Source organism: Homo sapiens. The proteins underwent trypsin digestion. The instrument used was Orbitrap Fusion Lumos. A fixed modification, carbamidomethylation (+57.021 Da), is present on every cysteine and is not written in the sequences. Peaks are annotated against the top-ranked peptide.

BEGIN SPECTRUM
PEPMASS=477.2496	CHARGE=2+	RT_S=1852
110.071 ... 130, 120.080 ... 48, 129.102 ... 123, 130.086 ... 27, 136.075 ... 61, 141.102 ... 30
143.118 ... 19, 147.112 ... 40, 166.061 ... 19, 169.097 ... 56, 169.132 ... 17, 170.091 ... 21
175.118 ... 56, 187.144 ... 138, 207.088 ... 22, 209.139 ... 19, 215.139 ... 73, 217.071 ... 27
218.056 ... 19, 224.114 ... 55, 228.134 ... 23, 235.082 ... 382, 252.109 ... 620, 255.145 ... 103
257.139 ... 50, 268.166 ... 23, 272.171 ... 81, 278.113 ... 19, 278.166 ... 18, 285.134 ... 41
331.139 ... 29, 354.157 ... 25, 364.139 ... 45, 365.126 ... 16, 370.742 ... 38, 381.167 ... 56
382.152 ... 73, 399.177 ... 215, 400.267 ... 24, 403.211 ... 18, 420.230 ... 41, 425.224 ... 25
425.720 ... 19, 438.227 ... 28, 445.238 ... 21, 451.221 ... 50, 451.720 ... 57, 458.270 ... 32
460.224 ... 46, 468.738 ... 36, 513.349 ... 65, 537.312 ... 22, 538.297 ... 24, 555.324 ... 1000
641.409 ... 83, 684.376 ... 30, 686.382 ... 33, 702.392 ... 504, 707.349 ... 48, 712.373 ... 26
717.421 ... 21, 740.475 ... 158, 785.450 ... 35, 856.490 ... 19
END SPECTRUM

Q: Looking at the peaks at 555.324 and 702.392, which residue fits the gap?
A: Between the peaks lies a gap of 147.068, matching phenylalanine (F), for which the residue mass is 147.068.

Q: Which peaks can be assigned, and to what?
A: y(1)+ +R = 175.118, y(2)+ +P = 272.171, y(4)+ +SV = 458.270, y(5)+ +P = 555.324, y(5)++ = 278.166, y(6)+ +F = 702.392, y(7)++ +H = 420.230, b(2)+ +NH = 252.109, b(3)+ +F = 399.177, y(2)-NH3+ = 255.145, y(5)-H2O+ = 537.312, y(5)-NH3+ = 538.297, y(6)-H2O+ = 684.376, b(2)-NH3+ = 235.082, b(3)-H2O+ = 381.167, b(3)-NH3+ = 382.152, a(2)+ = 224.114, p-NH3++ = 468.738, internal HF-CO = 257.139, internal HF = 285.134, imm(H) = 110.071, imm(F) = 120.080

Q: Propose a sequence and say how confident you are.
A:
1. NHFPSVPR: near certain, 99%